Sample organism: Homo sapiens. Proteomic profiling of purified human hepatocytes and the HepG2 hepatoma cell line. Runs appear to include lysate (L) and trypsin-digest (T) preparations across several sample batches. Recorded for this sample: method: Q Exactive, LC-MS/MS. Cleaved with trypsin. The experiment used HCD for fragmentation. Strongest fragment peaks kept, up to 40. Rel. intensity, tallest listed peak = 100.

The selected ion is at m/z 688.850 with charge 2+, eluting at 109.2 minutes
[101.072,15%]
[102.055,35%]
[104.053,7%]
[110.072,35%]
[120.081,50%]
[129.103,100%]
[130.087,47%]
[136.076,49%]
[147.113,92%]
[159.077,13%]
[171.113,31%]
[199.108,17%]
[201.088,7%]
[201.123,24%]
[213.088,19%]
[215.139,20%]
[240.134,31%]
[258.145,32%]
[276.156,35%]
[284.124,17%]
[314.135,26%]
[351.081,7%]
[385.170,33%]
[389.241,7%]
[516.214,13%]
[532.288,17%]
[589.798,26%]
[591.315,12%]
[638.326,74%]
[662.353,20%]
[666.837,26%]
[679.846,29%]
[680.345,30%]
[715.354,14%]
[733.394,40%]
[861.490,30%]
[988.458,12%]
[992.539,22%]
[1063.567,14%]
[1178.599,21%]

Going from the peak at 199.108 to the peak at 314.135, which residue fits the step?
Taking the difference yields 115.027, in agreement with aspartate (D), residue mass 115.027.

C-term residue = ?
It is lysine (K).

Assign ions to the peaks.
[(102.06, "E immonium"), (104.05, "M immonium"), (129.10, "y1-H2O"), (130.09, "y1-NH3"), (147.11, "y1"), (171.11, "a2"), (199.11, "b2"), (213.09, "int. PD"), (258.15, "y2-H2O"), (276.16, "y2"), (284.12, "int. PDA"), (314.14, "b3"), (385.17, "b4"), (389.24, "y3"), (516.21, "b5"), (532.29, "y10++"), (589.80, "y11++"), (591.32, "y5"), (638.33, "y12++"), (662.35, "y6"), (679.85, "p-H2O++"), (680.35, "p-NH3++"), (715.35, "b7"), (733.39, "y7"), (861.49, "y8"), (988.46, "b10"), (992.54, "y9"), (1063.57, "y10"), (1178.60, "y11")]

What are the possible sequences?
TPDAMKAAMALEK
Reliability: 0.99

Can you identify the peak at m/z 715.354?
The signal at m/z 715.354 is annotated b7: the first 7 residues (TPDAMKA), charge 1+.

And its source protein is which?
Ferritin light chain (FTL, P02792), residues 93 to 105.